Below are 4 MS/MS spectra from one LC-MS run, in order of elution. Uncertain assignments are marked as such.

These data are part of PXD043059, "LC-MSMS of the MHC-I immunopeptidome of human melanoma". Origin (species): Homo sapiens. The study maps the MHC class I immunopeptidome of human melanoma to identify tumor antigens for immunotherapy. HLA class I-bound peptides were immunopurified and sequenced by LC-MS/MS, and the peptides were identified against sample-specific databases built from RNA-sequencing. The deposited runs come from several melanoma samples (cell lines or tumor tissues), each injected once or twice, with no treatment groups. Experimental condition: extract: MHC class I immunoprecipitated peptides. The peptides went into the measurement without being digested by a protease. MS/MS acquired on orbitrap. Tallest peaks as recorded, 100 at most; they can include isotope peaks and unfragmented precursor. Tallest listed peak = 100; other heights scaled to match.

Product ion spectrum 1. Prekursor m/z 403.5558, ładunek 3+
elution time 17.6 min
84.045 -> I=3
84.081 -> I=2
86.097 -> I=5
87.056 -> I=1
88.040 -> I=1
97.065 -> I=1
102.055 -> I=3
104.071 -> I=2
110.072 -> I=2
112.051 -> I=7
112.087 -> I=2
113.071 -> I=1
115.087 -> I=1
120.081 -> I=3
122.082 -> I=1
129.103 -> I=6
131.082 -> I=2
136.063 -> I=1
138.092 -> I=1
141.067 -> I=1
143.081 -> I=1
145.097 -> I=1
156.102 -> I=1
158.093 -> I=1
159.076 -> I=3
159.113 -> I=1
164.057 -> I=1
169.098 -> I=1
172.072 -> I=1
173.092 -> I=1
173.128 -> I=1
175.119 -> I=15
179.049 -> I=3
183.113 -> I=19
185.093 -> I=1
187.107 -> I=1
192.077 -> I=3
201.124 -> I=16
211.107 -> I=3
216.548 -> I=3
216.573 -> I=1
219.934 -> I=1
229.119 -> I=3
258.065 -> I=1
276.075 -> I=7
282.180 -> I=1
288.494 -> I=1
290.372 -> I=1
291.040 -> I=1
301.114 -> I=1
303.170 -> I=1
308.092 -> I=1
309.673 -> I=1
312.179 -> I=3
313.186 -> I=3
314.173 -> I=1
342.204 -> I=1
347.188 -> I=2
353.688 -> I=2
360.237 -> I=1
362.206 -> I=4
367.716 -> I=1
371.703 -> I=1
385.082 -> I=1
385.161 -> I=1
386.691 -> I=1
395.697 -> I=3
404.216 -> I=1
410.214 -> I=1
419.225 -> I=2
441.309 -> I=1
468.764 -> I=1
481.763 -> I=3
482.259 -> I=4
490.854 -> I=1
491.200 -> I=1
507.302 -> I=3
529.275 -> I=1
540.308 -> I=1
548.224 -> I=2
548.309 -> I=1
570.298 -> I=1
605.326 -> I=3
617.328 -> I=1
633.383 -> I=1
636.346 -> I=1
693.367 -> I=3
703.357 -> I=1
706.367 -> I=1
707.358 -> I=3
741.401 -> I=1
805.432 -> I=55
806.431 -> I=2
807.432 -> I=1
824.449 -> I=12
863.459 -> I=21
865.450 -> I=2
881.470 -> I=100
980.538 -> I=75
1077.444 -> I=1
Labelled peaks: nothing assigned
Hits: unknown

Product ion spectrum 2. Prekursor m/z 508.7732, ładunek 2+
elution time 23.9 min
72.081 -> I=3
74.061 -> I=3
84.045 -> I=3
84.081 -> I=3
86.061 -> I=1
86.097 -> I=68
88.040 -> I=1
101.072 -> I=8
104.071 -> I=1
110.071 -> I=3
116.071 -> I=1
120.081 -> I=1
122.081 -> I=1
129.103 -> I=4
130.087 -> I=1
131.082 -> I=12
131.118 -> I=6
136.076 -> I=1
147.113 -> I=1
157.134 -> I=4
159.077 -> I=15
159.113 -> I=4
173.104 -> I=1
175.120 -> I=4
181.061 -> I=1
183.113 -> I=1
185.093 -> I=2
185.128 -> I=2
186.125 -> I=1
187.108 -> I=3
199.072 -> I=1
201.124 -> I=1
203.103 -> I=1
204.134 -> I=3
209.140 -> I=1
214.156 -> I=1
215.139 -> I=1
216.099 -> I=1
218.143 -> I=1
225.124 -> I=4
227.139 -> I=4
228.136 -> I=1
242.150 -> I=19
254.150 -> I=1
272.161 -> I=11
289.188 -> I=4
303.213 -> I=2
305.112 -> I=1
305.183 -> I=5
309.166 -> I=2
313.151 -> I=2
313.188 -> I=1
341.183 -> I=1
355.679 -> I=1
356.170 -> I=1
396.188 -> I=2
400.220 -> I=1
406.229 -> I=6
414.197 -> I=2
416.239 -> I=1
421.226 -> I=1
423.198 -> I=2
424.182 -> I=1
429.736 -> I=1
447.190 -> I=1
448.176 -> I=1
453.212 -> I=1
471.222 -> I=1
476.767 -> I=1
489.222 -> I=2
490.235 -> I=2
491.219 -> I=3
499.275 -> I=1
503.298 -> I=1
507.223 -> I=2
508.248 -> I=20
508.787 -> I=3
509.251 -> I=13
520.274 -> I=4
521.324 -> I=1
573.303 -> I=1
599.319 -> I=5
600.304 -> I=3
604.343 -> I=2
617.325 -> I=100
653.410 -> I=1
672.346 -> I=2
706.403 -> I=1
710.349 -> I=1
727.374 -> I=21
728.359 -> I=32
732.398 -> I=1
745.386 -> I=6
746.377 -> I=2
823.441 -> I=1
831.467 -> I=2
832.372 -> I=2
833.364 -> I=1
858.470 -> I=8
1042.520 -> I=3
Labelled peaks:
84.045	imm(E-H2O)
86.097	imm(L/I)
101.072	imm(Q)
131.082	a2
157.134	int(AL-CO)
159.077	b2
175.120	y1
185.128	int(AL)
214.156	int(LQ-CO)
242.150	int(LQ)
254.150	b3-H2O
272.161	b3
309.166	y5++
313.188	int(ALQ)
400.220	b4
421.226	y7-NH3++
429.736	y7++
599.319	y5-H2O
600.304	b6
617.325	y5
727.374	y6-H2O
728.359	y6-NH3
745.386	y6
858.470	y7
Hits: {"SALQEALER": "75%"}

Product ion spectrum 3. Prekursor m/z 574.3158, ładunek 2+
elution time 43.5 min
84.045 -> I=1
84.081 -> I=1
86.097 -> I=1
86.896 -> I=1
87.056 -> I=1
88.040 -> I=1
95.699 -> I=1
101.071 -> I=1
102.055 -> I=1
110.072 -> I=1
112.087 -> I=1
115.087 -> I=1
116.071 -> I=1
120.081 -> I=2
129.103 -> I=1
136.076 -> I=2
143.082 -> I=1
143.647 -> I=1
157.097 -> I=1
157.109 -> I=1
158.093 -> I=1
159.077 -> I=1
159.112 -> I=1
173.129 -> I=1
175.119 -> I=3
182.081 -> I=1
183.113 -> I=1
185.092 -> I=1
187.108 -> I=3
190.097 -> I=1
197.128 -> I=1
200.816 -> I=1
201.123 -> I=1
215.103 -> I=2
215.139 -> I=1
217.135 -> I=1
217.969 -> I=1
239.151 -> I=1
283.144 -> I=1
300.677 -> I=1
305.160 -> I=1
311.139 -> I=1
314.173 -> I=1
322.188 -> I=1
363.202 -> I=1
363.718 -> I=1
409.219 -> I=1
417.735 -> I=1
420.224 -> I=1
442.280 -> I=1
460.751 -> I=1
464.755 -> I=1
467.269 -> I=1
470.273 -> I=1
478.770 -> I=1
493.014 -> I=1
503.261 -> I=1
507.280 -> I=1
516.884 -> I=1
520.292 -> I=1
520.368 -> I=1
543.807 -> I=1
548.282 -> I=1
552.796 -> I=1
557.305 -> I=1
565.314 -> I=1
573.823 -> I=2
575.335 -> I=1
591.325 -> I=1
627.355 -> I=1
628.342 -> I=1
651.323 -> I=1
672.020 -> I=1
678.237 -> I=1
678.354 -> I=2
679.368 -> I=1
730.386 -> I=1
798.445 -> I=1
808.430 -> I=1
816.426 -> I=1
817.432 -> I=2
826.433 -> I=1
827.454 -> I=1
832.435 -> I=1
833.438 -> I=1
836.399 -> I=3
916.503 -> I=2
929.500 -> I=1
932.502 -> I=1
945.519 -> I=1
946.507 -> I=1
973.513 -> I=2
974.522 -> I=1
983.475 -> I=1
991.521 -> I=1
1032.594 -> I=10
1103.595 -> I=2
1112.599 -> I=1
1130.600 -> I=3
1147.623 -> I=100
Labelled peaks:
86.097	imm(L/I)
88.040	a1
112.087	imm(R-NH3)
120.081	imm(F)
157.109	y1-H2O
158.093	y1-NH3
175.119	y1
187.108	a2
215.103	b2
305.160	y2-NH3
322.188	y2
409.219	y3
467.269	y8++
565.314	y4
798.445	a8
808.430	b8-H2O
826.433	b8
916.503	y8-NH3
945.519	a9
973.513	b9
974.522	b9 isotope
1032.594	y9
1147.623	p
Hits: {"DVASPIRSFR": "90%"}
Precursor error: +2.2 ppm; Bond coverage: 6 of 9; Protein: Ankyrin-3 (ANK3, Q12955); Protein's organism: Homo sapiens

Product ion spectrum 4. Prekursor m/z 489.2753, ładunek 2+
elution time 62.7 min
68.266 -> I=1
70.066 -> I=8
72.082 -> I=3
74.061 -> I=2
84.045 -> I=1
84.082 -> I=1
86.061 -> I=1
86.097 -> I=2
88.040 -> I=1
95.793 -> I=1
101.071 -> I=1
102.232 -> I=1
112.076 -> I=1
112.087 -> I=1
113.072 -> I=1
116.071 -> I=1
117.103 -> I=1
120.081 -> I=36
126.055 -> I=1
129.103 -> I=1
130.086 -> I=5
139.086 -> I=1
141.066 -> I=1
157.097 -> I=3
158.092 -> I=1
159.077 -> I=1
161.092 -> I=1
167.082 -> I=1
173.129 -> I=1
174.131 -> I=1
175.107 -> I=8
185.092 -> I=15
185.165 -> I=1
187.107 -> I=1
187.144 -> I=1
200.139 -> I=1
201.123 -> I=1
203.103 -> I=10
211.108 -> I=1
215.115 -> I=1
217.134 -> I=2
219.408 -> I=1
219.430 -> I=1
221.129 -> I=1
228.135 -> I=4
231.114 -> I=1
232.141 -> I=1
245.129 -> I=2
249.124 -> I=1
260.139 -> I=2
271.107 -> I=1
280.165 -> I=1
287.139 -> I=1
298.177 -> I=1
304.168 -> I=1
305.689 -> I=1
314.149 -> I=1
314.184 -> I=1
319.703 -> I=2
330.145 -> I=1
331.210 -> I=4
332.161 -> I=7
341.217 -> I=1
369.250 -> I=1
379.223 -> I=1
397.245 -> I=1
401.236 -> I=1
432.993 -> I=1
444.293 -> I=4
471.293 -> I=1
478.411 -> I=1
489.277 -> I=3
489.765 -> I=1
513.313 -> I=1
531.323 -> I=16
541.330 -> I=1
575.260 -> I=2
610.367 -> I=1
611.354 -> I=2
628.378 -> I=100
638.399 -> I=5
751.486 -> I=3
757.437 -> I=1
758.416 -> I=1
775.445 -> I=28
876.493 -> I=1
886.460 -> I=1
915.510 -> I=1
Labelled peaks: nothing assigned
Hits: no confident match